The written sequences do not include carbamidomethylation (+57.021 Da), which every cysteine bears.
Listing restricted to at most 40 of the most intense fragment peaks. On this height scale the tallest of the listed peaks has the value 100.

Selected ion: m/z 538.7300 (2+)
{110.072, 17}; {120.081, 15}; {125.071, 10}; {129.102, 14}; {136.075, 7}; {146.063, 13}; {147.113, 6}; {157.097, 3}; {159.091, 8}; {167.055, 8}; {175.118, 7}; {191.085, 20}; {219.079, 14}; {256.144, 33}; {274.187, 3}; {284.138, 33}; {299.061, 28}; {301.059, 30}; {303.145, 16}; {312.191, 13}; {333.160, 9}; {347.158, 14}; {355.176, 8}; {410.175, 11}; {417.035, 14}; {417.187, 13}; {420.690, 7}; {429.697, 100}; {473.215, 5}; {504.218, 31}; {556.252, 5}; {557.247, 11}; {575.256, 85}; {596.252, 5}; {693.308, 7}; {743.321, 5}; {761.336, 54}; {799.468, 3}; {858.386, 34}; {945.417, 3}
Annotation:
- 303.145: y_2
- 417.187: y_4
- 504.218: y_5
- 575.256: y_6
- 761.336: y_7
- 858.386: y_8
- 429.697: y_8^2
- 945.417: y_9
- 473.215: y_9^2
- 219.079: b_2
- 557.247: y_6-H2O
- 743.321: y_7-H2O
- 420.690: y_8-H2O^2
- 191.085: a_2
- 256.144: int PW-CO
- 284.138: int PW
- 355.176: int PWA
- 556.252: int PWASGG
- 110.072: Imm-H
- 120.081: Imm-F
- 159.091: Imm-W
Peptide: MSPWASGGHF
Chance of being right: 90%
Chemical formula: C49H65N13O13S
Intensity explained: 71%
Cleavages seen: 7 of 9
Precursor neutral mass: 1075.445 Da

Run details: The sample originates from Homo sapiens. Spectra were acquired by HCD fragmentation.